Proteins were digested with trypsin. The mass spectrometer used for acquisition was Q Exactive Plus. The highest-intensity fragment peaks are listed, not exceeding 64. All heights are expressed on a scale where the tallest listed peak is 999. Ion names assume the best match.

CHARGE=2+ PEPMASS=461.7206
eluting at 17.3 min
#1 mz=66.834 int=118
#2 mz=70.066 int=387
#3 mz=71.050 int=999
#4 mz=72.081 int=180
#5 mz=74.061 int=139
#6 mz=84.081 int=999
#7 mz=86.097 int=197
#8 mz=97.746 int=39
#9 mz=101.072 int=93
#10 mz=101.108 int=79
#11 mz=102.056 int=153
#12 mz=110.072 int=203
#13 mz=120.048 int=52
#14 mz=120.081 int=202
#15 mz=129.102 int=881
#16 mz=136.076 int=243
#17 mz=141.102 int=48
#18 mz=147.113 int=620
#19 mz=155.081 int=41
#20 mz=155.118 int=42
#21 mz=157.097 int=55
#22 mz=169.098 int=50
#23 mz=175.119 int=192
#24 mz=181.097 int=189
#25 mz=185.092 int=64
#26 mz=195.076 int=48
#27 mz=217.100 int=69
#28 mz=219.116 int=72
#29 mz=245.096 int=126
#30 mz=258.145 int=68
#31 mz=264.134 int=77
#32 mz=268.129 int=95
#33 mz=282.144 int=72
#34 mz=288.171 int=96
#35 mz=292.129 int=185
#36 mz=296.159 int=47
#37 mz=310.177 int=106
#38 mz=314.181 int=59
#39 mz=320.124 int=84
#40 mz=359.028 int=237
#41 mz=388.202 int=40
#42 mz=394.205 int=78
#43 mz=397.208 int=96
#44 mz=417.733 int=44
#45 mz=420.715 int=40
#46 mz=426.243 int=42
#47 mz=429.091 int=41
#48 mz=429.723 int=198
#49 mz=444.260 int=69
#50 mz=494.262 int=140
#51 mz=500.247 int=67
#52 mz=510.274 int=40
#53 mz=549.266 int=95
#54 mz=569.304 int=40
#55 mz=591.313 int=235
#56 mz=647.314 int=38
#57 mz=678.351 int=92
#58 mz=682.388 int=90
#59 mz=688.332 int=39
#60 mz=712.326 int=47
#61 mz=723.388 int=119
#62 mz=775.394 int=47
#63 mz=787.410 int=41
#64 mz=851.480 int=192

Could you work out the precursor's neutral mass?
921.427 Da, calculated as (m/z − 1.00728) × 2.

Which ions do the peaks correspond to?
y1 147.113, y2 310.177, y3 397.208, y4 494.262, y5 591.313, y5++ 296.159, y6 678.351, y7 775.394, y7++ 388.202, b2 245.096, y1-H2O 129.102, b2-CH4SO 181.097, b3-CH4SO 268.129, b6-CH4SO 549.266, b7-CH4SO 712.326, a1 120.048, a2 217.100, precursor-CH4SO++ 429.723, PSP-H2O internal 264.134, PSP internal 282.144, immonium P 70.066, immonium K-NH3 84.081, immonium K 101.108, immonium Y 136.076

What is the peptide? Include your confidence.
M[Oxidation]PSPPSYK
Match confidence: 0.99

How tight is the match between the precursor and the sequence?
The expected m/z is 461.7206, making the error 0.0 ppm.

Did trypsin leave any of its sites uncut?
Zero.